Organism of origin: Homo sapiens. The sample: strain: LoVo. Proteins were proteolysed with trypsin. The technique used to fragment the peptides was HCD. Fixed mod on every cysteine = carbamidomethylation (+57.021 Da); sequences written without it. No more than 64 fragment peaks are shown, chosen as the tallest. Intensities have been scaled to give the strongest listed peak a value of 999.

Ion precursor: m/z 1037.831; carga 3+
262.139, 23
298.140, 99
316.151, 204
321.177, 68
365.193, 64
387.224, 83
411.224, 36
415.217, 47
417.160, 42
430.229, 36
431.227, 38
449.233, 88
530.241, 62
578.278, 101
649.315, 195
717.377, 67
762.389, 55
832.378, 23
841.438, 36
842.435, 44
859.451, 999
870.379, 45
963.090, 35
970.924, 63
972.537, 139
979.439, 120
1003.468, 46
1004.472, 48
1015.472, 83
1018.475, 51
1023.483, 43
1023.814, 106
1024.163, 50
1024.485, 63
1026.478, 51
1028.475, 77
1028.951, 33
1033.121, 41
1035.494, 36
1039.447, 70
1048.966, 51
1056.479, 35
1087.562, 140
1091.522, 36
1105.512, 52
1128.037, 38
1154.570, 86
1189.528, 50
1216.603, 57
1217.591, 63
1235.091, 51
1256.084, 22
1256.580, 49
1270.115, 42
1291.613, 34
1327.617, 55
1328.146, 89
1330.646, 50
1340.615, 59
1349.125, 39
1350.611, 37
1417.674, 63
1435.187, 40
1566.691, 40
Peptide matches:
1. LSDVDANTAIK[+43.0058]HEEQSNEDIPIAEQSSK [0.99]
Mods: carbamylation on K11
Chemical formula: C128H207N37O53
Monoisotopic mass: 3110.4640 Da
Matched intensity: 62%
Cleavages seen: 16 of 27
Organism: Homo sapiens
Order taken from the database: L1-D3, N7-I10, K11-Q15, S26-K28
Peak labels: y3 at 321.177 | y4 at 449.233 | y5 at 578.278 | y6 at 649.315 | y7 at 762.389 | y8 at 859.451 | y8(2+) at 430.229 | y9 at 972.537 | y10 at 1087.562 | y11 at 1216.603 | y12 at 1330.646 | y13 at 1417.674 | y18(2+) at 1056.479 | y22(2+) at 1256.084 | y23(2+) at 1291.613 | y24(2+) at 1349.125 | b3 at 316.151 | b4 at 415.217 | b5 at 530.241 | y4-H2O at 431.227 | y8-H2O at 841.438 | y8-NH3 at 842.435 | y24-NH3(2+) at 1340.615 | b3-H2O at 298.140 | b9-NH3 at 870.379 | b11-NH3 at 1154.570 | a4 at 387.224 | internal PIAE at 411.224 | internal SDVD at 417.160 | y22(2+) 13C at 1256.580
Apparently also in the isolation window: INHLEYEDQYKDDNFGEGNDGGILDDK (3+), giving y2 at 262.139 | b3 at 365.193 | y7 at 717.377 | y10 at 1003.468 | y12 at 1189.528